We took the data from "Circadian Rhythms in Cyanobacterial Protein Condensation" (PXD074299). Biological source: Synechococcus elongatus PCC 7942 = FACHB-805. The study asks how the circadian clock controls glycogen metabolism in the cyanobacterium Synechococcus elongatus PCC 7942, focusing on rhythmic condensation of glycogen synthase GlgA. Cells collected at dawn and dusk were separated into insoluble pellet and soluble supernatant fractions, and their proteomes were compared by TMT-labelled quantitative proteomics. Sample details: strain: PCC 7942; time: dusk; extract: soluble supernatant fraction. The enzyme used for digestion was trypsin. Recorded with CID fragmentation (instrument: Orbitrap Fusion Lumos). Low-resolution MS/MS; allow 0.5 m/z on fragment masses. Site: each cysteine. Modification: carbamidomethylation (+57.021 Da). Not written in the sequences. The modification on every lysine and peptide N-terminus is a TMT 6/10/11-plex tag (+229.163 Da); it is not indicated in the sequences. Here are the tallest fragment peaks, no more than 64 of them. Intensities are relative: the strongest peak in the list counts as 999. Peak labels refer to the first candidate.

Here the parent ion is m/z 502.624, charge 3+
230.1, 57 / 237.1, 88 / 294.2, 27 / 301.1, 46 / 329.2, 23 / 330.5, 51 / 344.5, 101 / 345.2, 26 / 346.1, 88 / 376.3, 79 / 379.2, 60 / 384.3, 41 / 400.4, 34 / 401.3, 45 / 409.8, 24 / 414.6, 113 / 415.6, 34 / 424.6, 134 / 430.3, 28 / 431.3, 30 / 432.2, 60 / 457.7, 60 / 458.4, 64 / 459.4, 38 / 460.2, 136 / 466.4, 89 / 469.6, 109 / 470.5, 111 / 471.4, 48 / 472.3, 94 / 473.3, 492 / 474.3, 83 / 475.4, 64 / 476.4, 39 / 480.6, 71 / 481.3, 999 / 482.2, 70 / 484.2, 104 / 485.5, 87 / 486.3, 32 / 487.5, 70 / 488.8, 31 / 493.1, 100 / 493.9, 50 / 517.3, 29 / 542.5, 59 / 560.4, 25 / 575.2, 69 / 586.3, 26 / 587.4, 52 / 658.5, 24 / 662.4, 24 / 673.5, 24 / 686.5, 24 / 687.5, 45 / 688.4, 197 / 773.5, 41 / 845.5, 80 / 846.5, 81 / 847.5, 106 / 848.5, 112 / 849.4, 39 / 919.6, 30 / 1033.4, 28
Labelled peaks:
376.3  y1 +K
473.3  y2 +P
237.1  y2++
587.4  y3 +N
658.5  y4 +A
409.8  y5++ +C
466.4  y6++ +I
329.2  b1 +V
688.4  b4 +M[+15.9949]VI
344.5  b4++
848.5  b5 +C
424.6  b5++
919.6  b6 +A
460.2  b6++
1033.4  b7 +N
474.3  y2 iso1
849.4  b5 iso1
Proposed sequence: VM[+15.9949]VICANPK (prob. 99%)
Mods: oxidation on M2
Chemical formula: C60[13C]8H118N14[15N]2O17S2
Calculated monoisotopic mass: 1504.8511 Da
Bond coverage: 7 of 8
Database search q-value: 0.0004
Protein: Large ribosomal subunit protein bL36 (rpmJ, Q31L27)
Position in protein: 23-31
Protein's organism: Synechococcus elongatus
Precursor neutral mass: 1504.850 Da